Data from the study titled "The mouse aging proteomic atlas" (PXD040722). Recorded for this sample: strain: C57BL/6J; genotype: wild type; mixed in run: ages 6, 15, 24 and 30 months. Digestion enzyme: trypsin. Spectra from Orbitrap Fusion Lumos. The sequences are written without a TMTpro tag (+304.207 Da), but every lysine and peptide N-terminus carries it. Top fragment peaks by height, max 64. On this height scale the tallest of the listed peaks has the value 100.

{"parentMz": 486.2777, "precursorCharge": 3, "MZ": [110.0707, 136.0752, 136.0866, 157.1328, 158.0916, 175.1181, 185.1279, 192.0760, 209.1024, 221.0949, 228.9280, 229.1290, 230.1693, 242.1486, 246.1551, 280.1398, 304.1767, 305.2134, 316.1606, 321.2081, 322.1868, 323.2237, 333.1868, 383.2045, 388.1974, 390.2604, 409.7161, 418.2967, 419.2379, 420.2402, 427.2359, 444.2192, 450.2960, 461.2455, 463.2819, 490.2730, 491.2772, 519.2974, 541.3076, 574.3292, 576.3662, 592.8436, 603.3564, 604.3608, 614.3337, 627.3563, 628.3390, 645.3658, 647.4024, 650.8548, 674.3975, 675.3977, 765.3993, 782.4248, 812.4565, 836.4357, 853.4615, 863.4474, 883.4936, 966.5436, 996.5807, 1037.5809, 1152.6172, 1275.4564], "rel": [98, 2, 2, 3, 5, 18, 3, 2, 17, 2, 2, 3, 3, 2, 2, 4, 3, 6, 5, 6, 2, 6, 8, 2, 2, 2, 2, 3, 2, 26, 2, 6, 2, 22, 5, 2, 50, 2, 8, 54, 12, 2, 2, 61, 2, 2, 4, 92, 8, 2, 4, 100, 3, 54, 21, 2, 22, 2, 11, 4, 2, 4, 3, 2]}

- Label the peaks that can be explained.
  * 175.1181 = y1 +R
* 246.1551 = y2 +A
* 333.1868 = y3 +S
* 461.2455 = y4 +Q
* 574.3292 = y5 +L
* 645.3658 = y6 +A
* 782.4248 = y7 +H
* 853.4615 = y8 +A
* 427.2359 = y8^2
* 966.5436 = y9 +L
* 1037.5809 = y10 +A
* 519.2974 = y10^2
* 420.2402 = b1 +N[Deamidated]
* 491.2772 = b2 +A
* 604.3608 = b3 +L
* 675.3977 = b4 +A
* 812.4565 = b5 +H
* 883.4936 = b6 +A
* 996.5807 = b7 +L
* 158.0916 = y1-NH3
* 229.1290 = y2-NH3
* 316.1606 = y3-NH3
* 444.2192 = y4-NH3
* 627.3563 = y6-H2O
* 628.3390 = y6-NH3
* 765.3993 = y7-NH3
* 383.2045 = y7-NH3^2
* 836.4357 = y8-NH3
* 463.2819 = a2
* 576.3662 = a3
* 647.4024 = a4
* 157.1328 = int. AL-CO
* 185.1279 = int. AL
* 209.1024 = int. AH
* 242.1486 = int. LQ
* 280.1398 = int. AHA
* 322.1868 = int. LAH
* 110.0707 = H immonium
* 305.2134 = cleaved tag

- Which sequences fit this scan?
  1. N[Deamidated]ALAHALQSAR [99%]

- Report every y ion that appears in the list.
  y1, y2, y3, y4, y5, y6, y7, y8, y9 and y10.

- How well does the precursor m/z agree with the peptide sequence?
  With a calculated m/z of 486.2779, the error comes to -0.4 ppm.

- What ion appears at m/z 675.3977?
  The annotation at m/z 675.3977 is b4, which stands for the first 4 residues (NALA), charge 1+.

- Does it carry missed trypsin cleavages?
  No site was missed.